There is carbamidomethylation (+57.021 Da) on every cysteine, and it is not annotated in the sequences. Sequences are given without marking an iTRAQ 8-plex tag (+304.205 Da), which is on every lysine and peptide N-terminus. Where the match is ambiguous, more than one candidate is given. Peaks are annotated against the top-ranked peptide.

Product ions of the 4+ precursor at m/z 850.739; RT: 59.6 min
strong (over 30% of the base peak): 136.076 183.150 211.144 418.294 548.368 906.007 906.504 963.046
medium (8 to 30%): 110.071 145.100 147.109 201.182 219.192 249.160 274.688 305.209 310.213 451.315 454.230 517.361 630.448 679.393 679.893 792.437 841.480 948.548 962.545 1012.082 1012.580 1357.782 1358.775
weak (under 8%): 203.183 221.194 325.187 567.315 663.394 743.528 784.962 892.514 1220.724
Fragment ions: 110.071 = imm(H) | 136.076 = imm(Y) | 183.150 = internal PL-CO | 211.144 = internal PL | 274.688 = y2++ | 310.213 = internal LVP | 325.187 = internal PLN | 418.294 = b1 | 451.315 = y1 | 454.230 = internal PLNE | 517.361 = b2 | 548.368 = y2 | 567.315 = internal PLNEL | 630.448 = b3 | 663.394 = y3 | 679.393 = b9++ | 679.893 = b9++ isotope | 743.528 = b4 | 792.437 = y4 | 841.480 = b12++ | 906.007 = b13++ | 906.504 = b13++ isotope | 962.545 = b14++ | 963.046 = b14++ isotope | 1012.082 = b15++ | 1012.580 = b15++ isotope | 1220.724 = b8 | 1357.782 = b9 | 1358.775 = b9 isotope
Proposed peptide: IVLLNESFHPLNELVPLVYIEDPK 99%
Mods: only the fixed ones | Monoisotopic mass: 3398.9315 Da | Precursor neutral mass: 3398.927 Da

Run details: Taxon: Capra hircus. Recorded for this sample: strain: Anhui white goat; material: ovary; itraq mix: prepubertal and pubertal ovaries. The digest was prepared with trypsin. MS used: Q Exactive HF.